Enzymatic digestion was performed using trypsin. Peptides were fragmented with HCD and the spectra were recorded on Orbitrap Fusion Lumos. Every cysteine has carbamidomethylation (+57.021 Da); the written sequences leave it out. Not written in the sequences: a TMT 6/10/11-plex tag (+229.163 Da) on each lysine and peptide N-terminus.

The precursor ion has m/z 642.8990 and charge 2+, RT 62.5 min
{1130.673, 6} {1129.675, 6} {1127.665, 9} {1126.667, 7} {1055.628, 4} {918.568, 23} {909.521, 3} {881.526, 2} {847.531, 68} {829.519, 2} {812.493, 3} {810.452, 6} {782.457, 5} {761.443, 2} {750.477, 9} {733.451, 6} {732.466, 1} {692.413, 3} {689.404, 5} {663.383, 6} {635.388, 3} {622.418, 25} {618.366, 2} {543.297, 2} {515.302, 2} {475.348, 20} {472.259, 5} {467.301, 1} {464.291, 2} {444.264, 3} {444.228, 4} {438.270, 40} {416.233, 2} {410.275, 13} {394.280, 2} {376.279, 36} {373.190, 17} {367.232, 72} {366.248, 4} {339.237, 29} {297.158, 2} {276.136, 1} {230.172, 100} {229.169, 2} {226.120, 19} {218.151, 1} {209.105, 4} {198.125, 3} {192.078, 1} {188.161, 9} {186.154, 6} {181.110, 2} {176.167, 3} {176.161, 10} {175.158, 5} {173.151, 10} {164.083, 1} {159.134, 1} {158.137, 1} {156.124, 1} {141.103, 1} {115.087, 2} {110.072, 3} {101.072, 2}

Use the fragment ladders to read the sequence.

In neutral form, the 2+ precursor at m/z 642.8990 has a mass of 1283.783 Da.

Take water plus a proton (19.018) as the start and read the y series from the C-terminus:
y1 376.279: +357.261 = K(+229.16)
y2 475.348: +99.069 = V
y3 622.418: +147.070 = F
y4 750.477: +128.059 = Q
y5 847.531: +97.054 = P
y6 918.568: +71.037 = A
Whole peptide (MH+) minus the last y ion: 366.22 = H with the terminal +229.16

Beginning at a proton (1.007), read the b ions from the N-terminus:
b1 367.232: +366.225 = H with the terminal +229.16
b2 438.270: +71.038 = A
b4 663.383: +225.113 = a mass that would fit P + Q
b5 810.452: +147.069 = F
b6 909.521: +99.069 = V
Spacing between the final b ion and MH+ minus water: 357.26 = K(+229.16)

Sequence matched: HAPQFVK (theoretical mass 1283.776 Da).

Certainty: 99%
Matched peaks: y1+ = 376.279 | y2+ = 475.348 | y3+ = 622.418 | y4+ = 750.477 | y5+ = 847.531 | y6+ = 918.568 | b1+ = 367.232 | b2+ = 438.270 | b4+ = 663.383 | b5+ = 810.452 | b6+ = 909.521 | y4-H2O+ = 732.466 | y4-NH3+ = 733.451 | a1+ = 339.237 | a2+ = 410.275 | a4+ = 635.388 | a5+ = 782.457 | a6+ = 881.526 | internal PQ-CO = 198.125 | internal PQ = 226.120 | internal QF = 276.136 | internal APQ = 297.158 | internal PQF = 373.190 | internal APQF = 444.228 | internal PQFV = 472.259 | immonium Q = 101.072 | immonium H = 110.072 | cleaved tag = 230.172